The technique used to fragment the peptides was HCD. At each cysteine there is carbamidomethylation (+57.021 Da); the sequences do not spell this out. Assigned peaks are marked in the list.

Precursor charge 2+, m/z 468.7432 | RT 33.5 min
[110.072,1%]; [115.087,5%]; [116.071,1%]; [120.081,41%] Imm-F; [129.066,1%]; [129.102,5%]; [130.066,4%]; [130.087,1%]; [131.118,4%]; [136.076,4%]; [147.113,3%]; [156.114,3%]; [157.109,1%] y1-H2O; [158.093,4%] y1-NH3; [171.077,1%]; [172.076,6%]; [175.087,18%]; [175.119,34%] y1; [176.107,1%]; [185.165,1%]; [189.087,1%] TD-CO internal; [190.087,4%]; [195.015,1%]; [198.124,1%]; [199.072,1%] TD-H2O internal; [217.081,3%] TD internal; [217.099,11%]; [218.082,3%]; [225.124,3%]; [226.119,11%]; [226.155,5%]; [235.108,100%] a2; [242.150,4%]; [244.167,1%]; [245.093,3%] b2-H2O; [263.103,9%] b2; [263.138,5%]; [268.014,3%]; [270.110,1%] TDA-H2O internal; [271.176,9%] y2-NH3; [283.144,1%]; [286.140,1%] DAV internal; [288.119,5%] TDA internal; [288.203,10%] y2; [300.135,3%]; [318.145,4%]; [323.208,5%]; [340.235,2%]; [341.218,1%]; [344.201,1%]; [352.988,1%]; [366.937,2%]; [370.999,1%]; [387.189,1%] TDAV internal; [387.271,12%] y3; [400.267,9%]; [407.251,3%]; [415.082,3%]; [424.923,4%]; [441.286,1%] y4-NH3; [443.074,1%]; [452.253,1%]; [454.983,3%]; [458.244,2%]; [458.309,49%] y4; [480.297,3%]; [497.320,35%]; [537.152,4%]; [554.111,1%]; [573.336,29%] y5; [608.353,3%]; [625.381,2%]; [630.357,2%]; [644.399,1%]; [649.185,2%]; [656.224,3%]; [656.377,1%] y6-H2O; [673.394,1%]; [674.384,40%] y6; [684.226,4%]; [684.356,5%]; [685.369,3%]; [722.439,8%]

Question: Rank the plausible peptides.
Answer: DFTDAVIR (99%)

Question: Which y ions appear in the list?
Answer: y1, y2, y3, y4, y5 and y6.